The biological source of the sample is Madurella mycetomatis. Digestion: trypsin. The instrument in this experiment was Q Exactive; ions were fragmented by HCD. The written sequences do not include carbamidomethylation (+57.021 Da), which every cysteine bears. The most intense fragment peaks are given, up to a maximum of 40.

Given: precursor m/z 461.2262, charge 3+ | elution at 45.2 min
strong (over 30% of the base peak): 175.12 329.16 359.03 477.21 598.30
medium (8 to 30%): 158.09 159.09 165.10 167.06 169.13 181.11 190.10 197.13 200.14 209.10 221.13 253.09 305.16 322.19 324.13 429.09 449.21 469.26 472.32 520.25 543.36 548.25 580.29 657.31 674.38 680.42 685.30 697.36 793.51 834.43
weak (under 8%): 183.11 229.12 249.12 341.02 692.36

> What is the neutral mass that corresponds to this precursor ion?
1380.657 Da, the result of (m/z minus 1.00728) times 3.

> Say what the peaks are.
y1 +R: 175.12
y2 +F: 322.19
y3 +F: 469.26
y4 +E: 598.30
y5 +V: 697.36
y6 +H: 834.43
b4: 477.21
b5 +A: 548.25
b6 +H: 685.30
y1-NH3: 158.09
y2-NH3: 305.16
y4-H2O: 580.29
a2: 197.13
a4: 449.21
a5: 520.25
a6: 657.31
internal DHA: 324.13

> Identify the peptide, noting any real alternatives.
(pyro)-QLDHAHVEFFR
Estimated confidence: 99%
Other candidates: none in contention